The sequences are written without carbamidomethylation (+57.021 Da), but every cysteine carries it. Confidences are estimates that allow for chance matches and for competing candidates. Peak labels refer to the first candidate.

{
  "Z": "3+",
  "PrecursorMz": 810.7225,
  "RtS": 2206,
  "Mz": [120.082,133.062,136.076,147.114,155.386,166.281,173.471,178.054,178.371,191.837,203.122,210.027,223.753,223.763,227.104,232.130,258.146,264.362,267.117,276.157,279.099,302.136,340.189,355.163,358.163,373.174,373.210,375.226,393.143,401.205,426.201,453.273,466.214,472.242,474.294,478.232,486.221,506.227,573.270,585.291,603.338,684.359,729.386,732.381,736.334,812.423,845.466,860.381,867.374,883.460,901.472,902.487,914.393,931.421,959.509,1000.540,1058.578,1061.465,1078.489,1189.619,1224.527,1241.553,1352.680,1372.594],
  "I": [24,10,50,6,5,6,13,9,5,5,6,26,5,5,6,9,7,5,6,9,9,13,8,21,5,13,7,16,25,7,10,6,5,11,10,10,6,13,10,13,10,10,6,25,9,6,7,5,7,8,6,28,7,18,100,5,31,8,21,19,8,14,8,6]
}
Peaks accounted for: y1+ +K = 147.114, y2+ +E = 276.157, y3+ +V = 375.226, y4+ +V = 474.294, y5+ +E = 603.338, y6+ +E = 732.381, y7+ +I = 845.466, y8+ +G = 902.487, y9+ +G = 959.509, y10+ +V = 1058.578, y11+ +M = 1189.619, y12+ +Y = 1352.680, b2+ +YD = 279.099, b3+ +N = 393.143, b4+ +L = 506.227, b7+ +PEQ = 860.381, b8+ +A = 931.421, b9+ +F = 1078.489, b10+ +Y = 1241.553, b11+ +M = 1372.594, y2-H2O+ = 258.146, b8-NH3+ = 914.393, b9-NH3+ = 1061.465, b10-NH3+ = 1224.527, a4+ = 478.232, int. PE = 227.104, int. LPE = 340.189, int. PEQ = 355.163, int. EEV = 358.163, int. PEQA = 426.201, int. PEQAF = 573.270, int. PEQAFY = 736.334, imm. F = 120.082, imm. Y = 136.076
Candidate: YDNLPEQAFYMVGGIEEVVEK (99%)
Modified residues: none | Formula: C110H164N24O36S | Calculated mass: 2429.1461 Da | Mass error: -0.2 ppm | Backbone bonds with an ion: 17 of 20 | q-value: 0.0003 | Neutral mass: 2429.146 Da | Order not shown by the fragments: Y1-D2, P5-Q7

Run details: This one is from Candidatus Kuenenia stuttgartensis. Sample details: run type: fraction series; strain: CSTR1; material: cell extract; extract: size exclusion fraction F3 (0.5 mL); fraction: F3. Protease: trypsin. Instrument: Orbitrap Fusion, HCD.